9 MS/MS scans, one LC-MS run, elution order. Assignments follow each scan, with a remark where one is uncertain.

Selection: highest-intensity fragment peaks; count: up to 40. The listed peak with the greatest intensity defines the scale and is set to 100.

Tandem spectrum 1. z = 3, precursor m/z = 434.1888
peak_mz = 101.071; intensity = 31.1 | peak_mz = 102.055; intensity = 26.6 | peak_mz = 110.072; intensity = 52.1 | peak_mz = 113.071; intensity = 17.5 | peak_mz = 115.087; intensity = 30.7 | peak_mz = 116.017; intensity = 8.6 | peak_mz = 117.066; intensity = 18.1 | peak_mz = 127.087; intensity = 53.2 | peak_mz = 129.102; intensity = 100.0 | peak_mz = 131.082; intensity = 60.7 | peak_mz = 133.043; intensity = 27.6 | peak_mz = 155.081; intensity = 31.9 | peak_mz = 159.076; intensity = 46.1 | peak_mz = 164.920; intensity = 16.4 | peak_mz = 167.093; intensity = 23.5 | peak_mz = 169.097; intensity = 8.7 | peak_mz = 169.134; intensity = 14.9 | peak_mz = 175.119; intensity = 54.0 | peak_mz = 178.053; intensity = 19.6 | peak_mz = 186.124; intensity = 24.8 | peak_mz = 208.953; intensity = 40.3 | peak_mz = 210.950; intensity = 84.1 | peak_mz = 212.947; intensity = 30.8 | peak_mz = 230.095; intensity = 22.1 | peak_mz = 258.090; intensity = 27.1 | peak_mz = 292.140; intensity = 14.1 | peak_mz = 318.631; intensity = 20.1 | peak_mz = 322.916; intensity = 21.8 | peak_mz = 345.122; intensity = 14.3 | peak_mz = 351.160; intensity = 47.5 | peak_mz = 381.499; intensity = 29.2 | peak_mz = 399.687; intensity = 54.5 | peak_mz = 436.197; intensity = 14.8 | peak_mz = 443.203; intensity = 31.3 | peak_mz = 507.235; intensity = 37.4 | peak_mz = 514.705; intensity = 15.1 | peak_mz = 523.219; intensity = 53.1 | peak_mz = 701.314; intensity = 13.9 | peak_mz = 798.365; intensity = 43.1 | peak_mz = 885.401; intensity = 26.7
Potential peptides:
1. TGPC[Carbamidomethyl]SPH[Carbamidomethyl]ATC[Carbamidomethyl]R, 90%
Calculated mass: 1299.5448 Da; Matched intensity: 59%; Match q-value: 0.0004; Observed mass: 1299.545 Da
Interpreted peaks: a2 at 131.082; y6^2 at 399.687; y1 at 175.119; GP-28 internal at 127.087; y8^2 at 523.219; H immonium at 110.072; y5^2 at 351.160; b2 at 159.076; y6 at 798.365; y4 at 507.235; GP internal at 155.081; y7^2 at 443.203; y9^3 at 381.499; C(cam) immonium at 133.043; PC[Carbamidomethyl] internal at 258.090; y7 at 885.401; PC[Carbamidomethyl]-28 internal at 230.095; y8-17^2 at 514.705; y3 at 436.197; PC[Carbamidomethyl]S internal at 345.122; PH[Carbamidomethyl] internal at 292.140; y5 at 701.314

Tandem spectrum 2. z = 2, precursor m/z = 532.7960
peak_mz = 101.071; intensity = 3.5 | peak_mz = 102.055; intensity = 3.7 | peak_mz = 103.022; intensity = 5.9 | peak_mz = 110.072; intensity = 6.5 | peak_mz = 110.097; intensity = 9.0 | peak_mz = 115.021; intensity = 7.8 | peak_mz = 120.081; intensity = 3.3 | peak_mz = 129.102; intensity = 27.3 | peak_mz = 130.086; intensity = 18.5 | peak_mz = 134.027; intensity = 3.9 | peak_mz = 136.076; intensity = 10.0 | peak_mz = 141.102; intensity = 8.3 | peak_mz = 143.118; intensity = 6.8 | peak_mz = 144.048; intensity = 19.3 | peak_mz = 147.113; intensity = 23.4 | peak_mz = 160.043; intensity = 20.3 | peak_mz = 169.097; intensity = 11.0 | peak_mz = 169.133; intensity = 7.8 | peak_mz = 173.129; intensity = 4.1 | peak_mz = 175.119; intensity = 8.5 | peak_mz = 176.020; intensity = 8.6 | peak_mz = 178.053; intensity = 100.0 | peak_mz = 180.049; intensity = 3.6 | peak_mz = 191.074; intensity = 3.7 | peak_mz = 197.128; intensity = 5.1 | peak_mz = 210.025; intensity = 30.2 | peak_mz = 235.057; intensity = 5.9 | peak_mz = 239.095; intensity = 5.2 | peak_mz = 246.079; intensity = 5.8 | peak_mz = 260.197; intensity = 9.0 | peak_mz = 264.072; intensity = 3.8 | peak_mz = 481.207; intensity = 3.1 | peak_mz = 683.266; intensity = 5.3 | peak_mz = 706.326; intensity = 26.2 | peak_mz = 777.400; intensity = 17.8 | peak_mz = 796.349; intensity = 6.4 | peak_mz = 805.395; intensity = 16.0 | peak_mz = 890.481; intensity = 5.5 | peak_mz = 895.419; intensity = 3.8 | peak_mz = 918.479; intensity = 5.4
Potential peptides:
1. [Carbamidomethyl]-RQYSNVLK, 30%
Observed mass: 1063.577 Da
Interpreted peaks: y1-18 at 129.102; b5 at 706.326; y1 at 147.113; y1-17 at 130.086; a6 at 777.400; b6 at 805.395; Y immonium at 136.076; y2 at 260.197; a7 at 890.481; b7 at 918.479; Q immonium at 101.071

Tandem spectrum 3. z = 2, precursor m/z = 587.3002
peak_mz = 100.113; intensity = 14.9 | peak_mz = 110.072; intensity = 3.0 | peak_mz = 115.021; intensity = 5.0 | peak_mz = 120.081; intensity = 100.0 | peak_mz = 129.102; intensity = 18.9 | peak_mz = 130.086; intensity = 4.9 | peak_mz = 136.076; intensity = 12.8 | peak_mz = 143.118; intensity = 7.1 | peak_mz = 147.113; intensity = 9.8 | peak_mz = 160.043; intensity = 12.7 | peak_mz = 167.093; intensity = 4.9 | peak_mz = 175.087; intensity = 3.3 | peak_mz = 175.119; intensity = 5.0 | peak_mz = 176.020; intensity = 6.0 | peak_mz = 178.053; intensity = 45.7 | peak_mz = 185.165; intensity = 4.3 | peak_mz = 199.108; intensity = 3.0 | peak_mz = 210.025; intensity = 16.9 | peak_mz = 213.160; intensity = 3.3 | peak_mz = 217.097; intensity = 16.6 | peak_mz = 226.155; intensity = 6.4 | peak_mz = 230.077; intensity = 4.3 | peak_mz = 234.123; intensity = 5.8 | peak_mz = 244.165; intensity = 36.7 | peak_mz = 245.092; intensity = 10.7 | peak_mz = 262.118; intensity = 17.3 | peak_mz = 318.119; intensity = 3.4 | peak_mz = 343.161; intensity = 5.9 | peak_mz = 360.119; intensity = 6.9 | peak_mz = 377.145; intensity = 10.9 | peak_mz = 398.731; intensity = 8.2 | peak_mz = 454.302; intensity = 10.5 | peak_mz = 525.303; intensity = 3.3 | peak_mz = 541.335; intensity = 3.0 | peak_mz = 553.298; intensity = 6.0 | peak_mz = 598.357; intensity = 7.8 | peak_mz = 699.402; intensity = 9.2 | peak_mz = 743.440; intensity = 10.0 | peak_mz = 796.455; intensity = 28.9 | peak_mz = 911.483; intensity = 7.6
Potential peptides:
1. FNDPTGSPLPK selected as M+1, 99%
Calculated mass: 1171.5873 Da; Matched intensity: 64%; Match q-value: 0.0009; Observed mass: 1172.586 Da (M+1 peak)
Interpreted peaks: F immonium at 120.081; y2 at 244.165; y8 at 796.455; y1-18 at 129.102; b2 at 262.118; b3 at 377.145; b2-17 at 245.092; y4 at 454.302; y1 at 147.113; y7 at 699.402; y8^2 at 398.731; y6 at 598.357; y9 at 911.483; b3-17 at 360.119; y2-18 at 226.155; PTGSPL internal at 553.298; PTGS internal at 343.161; a2 at 234.123; y1-17 at 130.086; ND internal at 230.077; PT internal at 199.108; y5 at 541.335

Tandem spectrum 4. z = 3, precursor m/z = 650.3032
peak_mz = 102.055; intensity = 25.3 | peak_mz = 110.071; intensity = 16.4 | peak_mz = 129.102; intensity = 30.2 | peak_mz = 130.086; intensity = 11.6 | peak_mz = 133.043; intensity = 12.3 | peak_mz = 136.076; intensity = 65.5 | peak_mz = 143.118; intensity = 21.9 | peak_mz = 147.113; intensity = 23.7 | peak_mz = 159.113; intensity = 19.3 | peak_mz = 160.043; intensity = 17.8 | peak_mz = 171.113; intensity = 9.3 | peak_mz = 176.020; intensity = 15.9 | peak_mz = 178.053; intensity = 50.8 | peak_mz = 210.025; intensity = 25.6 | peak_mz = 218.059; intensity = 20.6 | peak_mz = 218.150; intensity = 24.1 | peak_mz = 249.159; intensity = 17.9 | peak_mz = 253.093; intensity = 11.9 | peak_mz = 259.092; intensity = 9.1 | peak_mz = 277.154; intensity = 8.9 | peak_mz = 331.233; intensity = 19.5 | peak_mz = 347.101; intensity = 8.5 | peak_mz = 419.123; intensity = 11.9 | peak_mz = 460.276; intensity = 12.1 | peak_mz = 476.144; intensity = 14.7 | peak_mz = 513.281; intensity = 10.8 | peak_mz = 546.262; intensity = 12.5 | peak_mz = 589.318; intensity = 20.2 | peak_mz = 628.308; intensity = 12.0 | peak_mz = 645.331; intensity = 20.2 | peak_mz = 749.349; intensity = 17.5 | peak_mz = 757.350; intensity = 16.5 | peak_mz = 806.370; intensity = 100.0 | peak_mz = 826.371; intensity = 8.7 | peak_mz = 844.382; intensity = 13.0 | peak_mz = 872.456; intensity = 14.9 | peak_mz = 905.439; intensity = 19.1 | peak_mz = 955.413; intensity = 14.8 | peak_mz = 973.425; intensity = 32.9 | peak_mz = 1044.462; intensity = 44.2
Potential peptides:
1. YLVHDESEAVGC[Carbamidomethyl]EELAK, 99%
Calculated mass: 1947.8884 Da; Matched intensity: 79%; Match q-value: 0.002; Observed mass: 1947.888 Da; Cleavage: one end was not made by the enzyme
Interpreted peaks: y7 at 806.370; Y immonium at 136.076; b9 at 1044.462; b8 at 973.425; y1-18 at 129.102; E immonium at 102.055; y2 at 218.150; y1 at 147.113; AV-28 internal at 143.118; GC[Carbamidomethyl] internal at 218.059; y5 at 589.318; y3 at 331.233; y8 at 905.439; a2 at 249.159; y6 at 749.349; b6 at 757.350; H immonium at 110.071; b8-18 at 955.413; GC[Carbamidomethyl]EE internal at 476.144; b7 at 844.382; C(cam) immonium at 133.043; y4 at 460.276; b5 at 628.308; HD internal at 253.093; C[Carbamidomethyl]EE internal at 419.123; y1-17 at 130.086; b4 at 513.281; AV internal at 171.113; EE internal at 259.092; b2 at 277.154; b7-18 at 826.371; GC[Carbamidomethyl]E internal at 347.101

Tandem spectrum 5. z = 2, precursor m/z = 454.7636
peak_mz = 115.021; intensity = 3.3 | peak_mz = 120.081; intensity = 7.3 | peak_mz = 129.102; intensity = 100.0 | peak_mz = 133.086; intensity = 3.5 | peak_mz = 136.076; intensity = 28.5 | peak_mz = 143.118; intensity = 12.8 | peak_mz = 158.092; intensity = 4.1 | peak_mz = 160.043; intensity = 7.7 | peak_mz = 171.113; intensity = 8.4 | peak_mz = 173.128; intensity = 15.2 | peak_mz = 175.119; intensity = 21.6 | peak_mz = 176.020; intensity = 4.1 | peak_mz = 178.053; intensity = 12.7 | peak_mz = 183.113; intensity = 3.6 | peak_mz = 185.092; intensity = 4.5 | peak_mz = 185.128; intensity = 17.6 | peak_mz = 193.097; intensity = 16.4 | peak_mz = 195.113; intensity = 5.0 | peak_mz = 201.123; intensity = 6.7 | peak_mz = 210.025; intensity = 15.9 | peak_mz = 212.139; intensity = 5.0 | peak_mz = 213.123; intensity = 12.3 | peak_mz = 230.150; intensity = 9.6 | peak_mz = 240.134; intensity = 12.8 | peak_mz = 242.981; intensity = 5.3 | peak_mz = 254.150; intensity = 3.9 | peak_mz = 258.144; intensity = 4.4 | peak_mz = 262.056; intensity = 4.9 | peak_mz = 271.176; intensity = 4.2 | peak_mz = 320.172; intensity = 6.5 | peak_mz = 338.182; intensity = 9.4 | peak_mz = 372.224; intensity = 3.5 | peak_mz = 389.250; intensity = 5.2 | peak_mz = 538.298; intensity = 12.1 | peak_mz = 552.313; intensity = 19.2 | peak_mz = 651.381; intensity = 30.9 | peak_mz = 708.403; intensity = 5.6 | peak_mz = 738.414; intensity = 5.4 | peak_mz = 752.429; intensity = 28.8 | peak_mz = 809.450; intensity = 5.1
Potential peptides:
1. [Carbamidomethyl]-VTVYTLR, 70%
Observed mass: 907.513 Da
Interpreted peaks: a1 at 129.102; y5 at 651.381; y6 at 752.429; Y immonium at 136.076; y1 at 175.119; y4 at 552.313; TV-28 internal at 173.128; b2-18 at 240.134; a2 at 230.150; TV internal at 201.123; y3 at 389.250; b2 at 258.144; y2-17 at 271.176; y1-17 at 158.092; TV-18 internal at 183.113; y3-17 at 372.224

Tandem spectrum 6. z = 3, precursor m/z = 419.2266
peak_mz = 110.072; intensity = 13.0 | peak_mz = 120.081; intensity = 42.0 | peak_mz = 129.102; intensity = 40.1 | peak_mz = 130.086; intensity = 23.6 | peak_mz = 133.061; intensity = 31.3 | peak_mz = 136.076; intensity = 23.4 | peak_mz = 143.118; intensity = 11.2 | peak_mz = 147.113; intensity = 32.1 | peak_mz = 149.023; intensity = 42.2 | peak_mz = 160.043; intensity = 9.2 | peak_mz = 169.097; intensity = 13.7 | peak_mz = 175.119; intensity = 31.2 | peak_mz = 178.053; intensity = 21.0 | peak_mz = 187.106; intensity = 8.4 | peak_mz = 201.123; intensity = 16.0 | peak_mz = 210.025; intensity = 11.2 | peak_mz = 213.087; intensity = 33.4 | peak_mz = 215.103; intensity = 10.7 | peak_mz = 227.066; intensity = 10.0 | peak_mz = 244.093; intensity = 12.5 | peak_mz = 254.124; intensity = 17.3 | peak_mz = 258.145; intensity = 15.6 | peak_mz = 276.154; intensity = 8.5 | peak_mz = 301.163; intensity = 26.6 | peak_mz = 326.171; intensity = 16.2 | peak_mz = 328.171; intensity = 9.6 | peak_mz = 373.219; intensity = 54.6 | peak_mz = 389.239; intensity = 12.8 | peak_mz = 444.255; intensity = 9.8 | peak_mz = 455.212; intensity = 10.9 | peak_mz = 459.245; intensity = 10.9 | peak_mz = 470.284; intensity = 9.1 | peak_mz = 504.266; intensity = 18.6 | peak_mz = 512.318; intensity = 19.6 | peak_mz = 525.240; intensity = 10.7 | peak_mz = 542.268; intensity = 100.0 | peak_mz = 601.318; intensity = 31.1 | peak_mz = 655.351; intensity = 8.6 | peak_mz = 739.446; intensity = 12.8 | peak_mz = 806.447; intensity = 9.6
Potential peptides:
1. [Carbamidomethyl]-NRVDLPDLEK, 60%
2. NRVD[Carbamidomethyl]LPDLEK, 5%
Observed mass: 1254.658 Da
Interpreted peaks for the first candidate: b4 at 542.268; y1-18 at 129.102; y1 at 147.113; y5 at 601.318; y5^2 at 301.163; y1-17 at 130.086; y4 at 504.266; DLP internal at 326.171; y2-18 at 258.145; y3 at 389.239; PDLE internal at 455.212; b4-17 at 525.240; b2 at 328.171; b5 at 655.351; y2 at 276.154

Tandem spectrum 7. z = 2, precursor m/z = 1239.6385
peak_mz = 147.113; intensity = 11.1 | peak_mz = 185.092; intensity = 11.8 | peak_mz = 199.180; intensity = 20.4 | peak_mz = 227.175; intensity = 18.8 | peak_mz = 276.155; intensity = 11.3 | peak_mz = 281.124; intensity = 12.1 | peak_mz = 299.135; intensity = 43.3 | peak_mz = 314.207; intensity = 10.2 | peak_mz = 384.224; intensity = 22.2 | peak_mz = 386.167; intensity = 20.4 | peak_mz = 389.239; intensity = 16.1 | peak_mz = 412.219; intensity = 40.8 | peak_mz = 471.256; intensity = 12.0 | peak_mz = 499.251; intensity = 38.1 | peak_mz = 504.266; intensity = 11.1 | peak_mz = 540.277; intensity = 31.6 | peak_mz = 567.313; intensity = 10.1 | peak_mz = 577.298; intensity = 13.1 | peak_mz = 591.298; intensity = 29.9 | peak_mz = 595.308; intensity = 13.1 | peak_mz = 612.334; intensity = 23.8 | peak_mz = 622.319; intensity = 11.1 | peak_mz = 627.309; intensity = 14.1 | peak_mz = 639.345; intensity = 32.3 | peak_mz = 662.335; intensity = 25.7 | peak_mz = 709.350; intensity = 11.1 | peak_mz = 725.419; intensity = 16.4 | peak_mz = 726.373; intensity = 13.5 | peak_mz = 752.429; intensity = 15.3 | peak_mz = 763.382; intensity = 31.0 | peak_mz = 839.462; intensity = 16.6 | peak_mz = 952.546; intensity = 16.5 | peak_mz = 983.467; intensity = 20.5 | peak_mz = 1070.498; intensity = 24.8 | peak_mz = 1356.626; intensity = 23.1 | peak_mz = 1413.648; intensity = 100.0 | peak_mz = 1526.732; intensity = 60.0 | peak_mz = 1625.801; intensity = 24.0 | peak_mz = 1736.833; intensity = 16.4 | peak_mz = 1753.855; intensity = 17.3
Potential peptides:
1. IISPSNIQVIGGTQSGYTASDLEK, 99%
Calculated mass: 2477.2649 Da; Matched intensity: 81%; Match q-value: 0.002; Observed mass: 2477.262 Da; Cleavage: one end was not made by the enzyme
Interpreted peaks: y14 at 1413.648; y15 at 1526.732; PSN internal at 299.135; PSNI internal at 412.219; PSNIQV internal at 639.345; PSNIQ internal at 540.277; y7 at 763.382; y5 at 591.298; y6 at 662.335; y10 at 1070.498; y16 at 1625.801; b6 at 612.334; y13 at 1356.626; y9 at 983.467; a2 at 199.180; SPSN internal at 386.167; b2 at 227.175; y17 at 1753.855; b9 at 952.546; b7 at 725.419; y17-17 at 1736.833; y3 at 389.239; b6-17 at 595.308; PSN-18 internal at 281.124; SP internal at 185.092; y2 at 276.155; y4 at 504.266; y1 at 147.113; b3 at 314.207

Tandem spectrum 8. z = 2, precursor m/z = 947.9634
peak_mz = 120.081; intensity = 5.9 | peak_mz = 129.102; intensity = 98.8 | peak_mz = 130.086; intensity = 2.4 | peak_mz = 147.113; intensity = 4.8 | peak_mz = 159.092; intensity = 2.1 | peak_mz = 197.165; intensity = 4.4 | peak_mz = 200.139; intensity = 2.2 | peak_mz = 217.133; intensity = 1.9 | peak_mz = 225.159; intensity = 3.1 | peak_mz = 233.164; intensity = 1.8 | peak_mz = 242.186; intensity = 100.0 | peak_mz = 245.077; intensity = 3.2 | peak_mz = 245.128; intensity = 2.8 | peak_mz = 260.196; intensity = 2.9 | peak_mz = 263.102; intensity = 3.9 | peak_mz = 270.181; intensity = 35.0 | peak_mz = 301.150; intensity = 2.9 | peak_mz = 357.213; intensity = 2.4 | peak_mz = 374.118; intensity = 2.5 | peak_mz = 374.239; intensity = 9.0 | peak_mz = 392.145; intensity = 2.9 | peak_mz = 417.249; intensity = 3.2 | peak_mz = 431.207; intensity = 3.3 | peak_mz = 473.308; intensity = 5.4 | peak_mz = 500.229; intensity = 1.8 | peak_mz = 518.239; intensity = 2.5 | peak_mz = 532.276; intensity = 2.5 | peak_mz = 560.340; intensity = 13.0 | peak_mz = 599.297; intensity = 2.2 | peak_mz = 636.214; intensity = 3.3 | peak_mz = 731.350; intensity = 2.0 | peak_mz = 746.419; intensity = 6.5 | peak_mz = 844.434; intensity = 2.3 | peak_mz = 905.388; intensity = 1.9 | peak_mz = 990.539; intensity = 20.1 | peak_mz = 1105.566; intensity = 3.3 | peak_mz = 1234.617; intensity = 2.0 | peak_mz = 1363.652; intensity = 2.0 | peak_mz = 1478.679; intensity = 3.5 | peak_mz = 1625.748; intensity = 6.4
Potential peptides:
1. [Carbamidomethyl]-VLFDEEDPFWSVNIK, 70%
Observed mass: 1893.912 Da
Interpreted peaks: a2 at 242.186; a1 at 129.102; b2 at 270.181; y8 at 990.539; y5 at 560.340; y3 at 374.239; y6 at 746.419; y13 at 1625.748; F immonium at 120.081; y4 at 473.308; y1 at 147.113; FD internal at 263.102; y12 at 1478.679; y9 at 1105.566; PFW internal at 431.207; b3 at 417.249; DE internal at 245.077; y2 at 260.196; FDE internal at 392.145; SVN internal at 301.150; PF internal at 245.128; PFWS internal at 518.239; b4 at 532.276; DEE internal at 374.118; y1-17 at 130.086; y3-17 at 357.213; W immonium at 159.092; y11 at 1363.652; PFWSVN internal at 731.350; y10 at 1234.617; PF-28 internal at 217.133; b7 at 905.388

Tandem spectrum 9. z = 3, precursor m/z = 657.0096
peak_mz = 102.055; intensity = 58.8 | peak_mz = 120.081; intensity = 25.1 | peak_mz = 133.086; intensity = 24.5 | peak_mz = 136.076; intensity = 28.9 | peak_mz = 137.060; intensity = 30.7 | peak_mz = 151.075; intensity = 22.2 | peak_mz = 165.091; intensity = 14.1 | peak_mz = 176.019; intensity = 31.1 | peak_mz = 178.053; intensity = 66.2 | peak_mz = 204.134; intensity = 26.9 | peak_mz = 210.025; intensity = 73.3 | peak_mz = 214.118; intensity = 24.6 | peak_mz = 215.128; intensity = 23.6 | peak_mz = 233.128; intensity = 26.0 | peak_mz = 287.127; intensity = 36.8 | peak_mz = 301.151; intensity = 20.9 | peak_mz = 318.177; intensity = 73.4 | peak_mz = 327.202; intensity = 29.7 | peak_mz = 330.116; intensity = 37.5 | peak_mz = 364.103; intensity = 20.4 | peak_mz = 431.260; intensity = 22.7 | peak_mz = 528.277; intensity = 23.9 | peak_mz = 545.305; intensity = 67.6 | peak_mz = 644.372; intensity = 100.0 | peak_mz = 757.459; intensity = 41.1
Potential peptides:
1. GGSPYTYLEELIVNINGK selected as M+2, 90%
Calculated mass: 1966.0048 Da; Matched intensity: 55%; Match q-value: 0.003; Observed mass: 1968.007 Da (M+2 peak)
Interpreted peaks: y6 at 644.372; y3 at 318.177; y5 at 545.305; E immonium at 102.055; y7 at 757.459; IVN internal at 327.202; Y immonium at 136.076; y2 at 204.134; VN internal at 214.118; y5-17 at 528.277; y4 at 431.260; y3-17 at 301.151

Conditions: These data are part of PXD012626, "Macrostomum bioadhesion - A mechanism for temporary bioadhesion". Species of origin: Macrostomum lignano. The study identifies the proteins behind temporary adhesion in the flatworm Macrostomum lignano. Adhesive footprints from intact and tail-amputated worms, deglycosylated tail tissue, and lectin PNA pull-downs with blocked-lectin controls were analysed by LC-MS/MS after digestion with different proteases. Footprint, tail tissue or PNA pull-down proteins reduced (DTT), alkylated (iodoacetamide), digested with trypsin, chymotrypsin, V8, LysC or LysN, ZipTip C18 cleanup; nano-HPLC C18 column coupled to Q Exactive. Conditions of this sample: strain: DV1; material: adhesive footprints. Peptides were generated by digestion with trypsin. The peptide ions were fragmented by HCD; the mass spectrometer was Q Exactive.